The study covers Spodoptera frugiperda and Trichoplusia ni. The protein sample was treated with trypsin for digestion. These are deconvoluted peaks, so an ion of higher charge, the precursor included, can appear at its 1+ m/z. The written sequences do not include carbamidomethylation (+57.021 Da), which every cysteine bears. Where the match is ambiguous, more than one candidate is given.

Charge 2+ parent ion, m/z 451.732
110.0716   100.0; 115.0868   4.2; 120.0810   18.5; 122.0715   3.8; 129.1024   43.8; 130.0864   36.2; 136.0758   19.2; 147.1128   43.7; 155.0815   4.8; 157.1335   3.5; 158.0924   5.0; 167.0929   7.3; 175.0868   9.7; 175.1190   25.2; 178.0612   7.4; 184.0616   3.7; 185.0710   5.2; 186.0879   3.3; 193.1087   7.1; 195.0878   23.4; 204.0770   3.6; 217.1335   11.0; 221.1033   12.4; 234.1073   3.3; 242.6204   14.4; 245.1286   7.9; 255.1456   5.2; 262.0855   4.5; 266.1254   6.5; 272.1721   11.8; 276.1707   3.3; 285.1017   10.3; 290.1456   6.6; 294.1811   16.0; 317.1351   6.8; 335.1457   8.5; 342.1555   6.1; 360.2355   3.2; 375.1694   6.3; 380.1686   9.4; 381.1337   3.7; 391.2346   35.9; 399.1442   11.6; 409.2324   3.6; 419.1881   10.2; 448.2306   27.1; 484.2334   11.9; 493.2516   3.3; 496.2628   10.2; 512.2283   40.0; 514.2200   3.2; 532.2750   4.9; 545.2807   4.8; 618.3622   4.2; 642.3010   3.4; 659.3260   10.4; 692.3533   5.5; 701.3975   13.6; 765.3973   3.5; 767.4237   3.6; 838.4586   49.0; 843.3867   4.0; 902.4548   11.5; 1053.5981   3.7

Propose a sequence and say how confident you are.
HM(ox)NIPFK [near certain, 99%]

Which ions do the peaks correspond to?
110.0716 = immonium H; 120.0810 = immonium F; 129.1024 = y1-H2O; 130.0864 = y1-NH3; 147.1128 = y1; 221.1033 = b2-CH4SO; 276.1707 = y2-H2O; 285.1017 = b2; 294.1811 = y2; 335.1457 = b3-CH4SO; 375.1694 = internal M(ox)NI; 381.1337 = b3-H2O; 391.2346 = y3; 399.1442 = b3; 448.2306 = b4-CH4SO; 484.2334 = a4; 512.2283 = b4; 545.2807 = b5-CH4SO; 618.3622 = y5; 692.3533 = b6-CH4SO; 701.3975 = y6-CH4SO; 765.3973 = y6; 902.4548 = precursor

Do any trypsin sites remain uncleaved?
None present.

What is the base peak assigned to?
It is immonium H at m/z 110.0716: the immonium ion of histidine.

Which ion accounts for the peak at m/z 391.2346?
m/z 391.2346, ion y3, the last 3 residues (PFK), charge 1+.

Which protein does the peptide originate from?
Uncharacterized protein LOC118274608 (LOC118274608, A0A9R0EPW5, Spodoptera frugiperda), residues 381 to 387; it is shared, with other genes numbering 1.